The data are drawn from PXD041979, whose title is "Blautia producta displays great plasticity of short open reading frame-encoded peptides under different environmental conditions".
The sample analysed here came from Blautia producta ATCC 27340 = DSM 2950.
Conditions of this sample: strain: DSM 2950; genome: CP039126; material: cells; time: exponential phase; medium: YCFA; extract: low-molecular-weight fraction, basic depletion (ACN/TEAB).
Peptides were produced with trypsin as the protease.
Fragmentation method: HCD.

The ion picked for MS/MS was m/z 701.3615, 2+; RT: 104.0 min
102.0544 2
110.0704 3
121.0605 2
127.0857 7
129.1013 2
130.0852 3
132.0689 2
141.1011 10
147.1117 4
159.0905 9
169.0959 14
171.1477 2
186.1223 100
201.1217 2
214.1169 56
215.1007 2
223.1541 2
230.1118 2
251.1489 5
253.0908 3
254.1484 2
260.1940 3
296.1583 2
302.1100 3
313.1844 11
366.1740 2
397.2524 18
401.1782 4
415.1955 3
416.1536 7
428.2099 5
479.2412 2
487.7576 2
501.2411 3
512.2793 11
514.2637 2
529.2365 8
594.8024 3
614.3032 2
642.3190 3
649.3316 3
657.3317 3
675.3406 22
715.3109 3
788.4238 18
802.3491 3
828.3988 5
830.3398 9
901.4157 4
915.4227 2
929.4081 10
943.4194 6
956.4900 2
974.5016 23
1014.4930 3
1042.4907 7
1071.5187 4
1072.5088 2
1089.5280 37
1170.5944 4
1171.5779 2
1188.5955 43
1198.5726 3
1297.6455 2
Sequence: NVVDWLYDHIK [0.99]
Modified residues: none
Theoretical neutral mass: 1400.7089 Da
Share of listed intensity explained: 79%
Bonds covered: 9 of 10
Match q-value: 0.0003
From protein: Hemerythrin family protein (GXM18_00010, A0ABX6J1R2)
Species: Blautia producta
Stretches of unproven order: N1-V2
Identified fragments: 147.1117 (y1); 260.1940 (y2); 397.2524 (y3); 512.2793 (y4); 675.3406 (y5); 788.4238 (y6); 974.5016 (y7); 487.7576 (y7^2); 1089.5280 (y8); 1188.5955 (y9); 594.8024 (y9^2); 214.1169 (b2); 313.1844 (b3); 428.2099 (b4); 129.1013 (y1-18); 130.0852 (y1-17); 657.3317 (y5-18); 956.4900 (y7-18); 479.2412 (y7-17^2); 1071.5187 (y8-18); 1072.5088 (y8-17); 1170.5944 (y9-18); 1171.5779 (y9-17); 296.1583 (b3-17); 186.1223 (a2); 215.1007 (int(VD)); 223.1541 (int(HI-28)); 251.1489 (int(HI)); 253.0908 (int(DH)); 302.1100 (int(DW)); 366.1740 (int(DHI)); 401.1782 (int(VDW)); 415.1955 (int(DWL)); 416.1536 (int(YDH)); 514.2637 (int(VDWL)); 529.2365 (int(LYDH)); 110.0704 (immonium H); 159.0905 (immonium W)